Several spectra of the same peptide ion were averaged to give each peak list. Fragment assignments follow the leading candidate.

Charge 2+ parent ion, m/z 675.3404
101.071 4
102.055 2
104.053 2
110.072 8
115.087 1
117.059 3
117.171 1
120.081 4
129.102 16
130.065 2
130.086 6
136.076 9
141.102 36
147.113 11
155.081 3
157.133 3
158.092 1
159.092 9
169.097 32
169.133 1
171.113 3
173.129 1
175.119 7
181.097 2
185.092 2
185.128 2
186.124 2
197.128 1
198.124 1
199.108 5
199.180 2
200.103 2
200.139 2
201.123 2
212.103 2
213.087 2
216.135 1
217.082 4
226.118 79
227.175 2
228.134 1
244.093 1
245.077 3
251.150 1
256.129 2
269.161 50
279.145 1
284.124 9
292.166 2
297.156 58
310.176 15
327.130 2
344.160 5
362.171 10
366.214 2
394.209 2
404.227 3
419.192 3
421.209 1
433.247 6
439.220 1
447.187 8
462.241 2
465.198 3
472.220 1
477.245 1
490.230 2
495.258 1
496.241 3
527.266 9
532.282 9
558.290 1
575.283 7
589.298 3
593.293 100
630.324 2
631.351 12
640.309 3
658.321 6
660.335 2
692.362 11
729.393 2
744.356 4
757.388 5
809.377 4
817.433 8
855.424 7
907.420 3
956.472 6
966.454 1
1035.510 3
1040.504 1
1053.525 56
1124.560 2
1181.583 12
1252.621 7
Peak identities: Imm-E at 102.06 | y1-H2O at 129.10 | y1-NH3 at 130.09 | Imm-Y at 136.08 | a2 at 141.10 | y1 at 147.11 | internal PG at 155.08 | b2 at 169.10 | internal VP-CO at 169.13 | internal PT-CO at 171.11 | internal PT-H2O at 181.10 | internal VP at 197.13 | a3 at 198.12 | internal PT at 199.11 | internal AGA at 200.10 | b3 at 226.12 | a4 at 269.16 | b4-H2O at 279.15 | internal PGE at 284.12 | y2-H2O at 292.17 | b4 at 297.16 | y2 at 310.18 | internal PTY-H2O at 344.16 | internal PTY at 362.17 | a5 at 366.21 | b5 at 394.21 | y3-H2O at 421.21 | y3 at 439.22 | internal PGEY at 447.19 | b6-H2O at 477.25 | b6 at 495.26 | y4 at 496.24 | y9++ at 527.27 | internal PTYVP at 558.29 | y5-H2O at 575.28 | y5 at 593.29 | a7 at 630.32 | b7-H2O at 640.31 | b7 at 658.32 | y6 at 692.36 | a8 at 729.39 | b8 at 757.39 | y7 at 855.42 | y8 at 956.47 | y9-H2O at 1035.51 | b11 at 1040.50 | y9 at 1053.53 | y10 at 1124.56 | y11 at 1181.58 | y12 at 1252.62
ID: PAGAPTYVPGEYK
Estimated confidence: 99%
PTMs: none; Formula: C63H92N14O19; Explained intensity: 81%; Backbone bonds with an ion: 12 of 12; Order not fixed by the main ion series: none

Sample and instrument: Species of origin: Escherichia coli. Note that fragmentation was by HCD.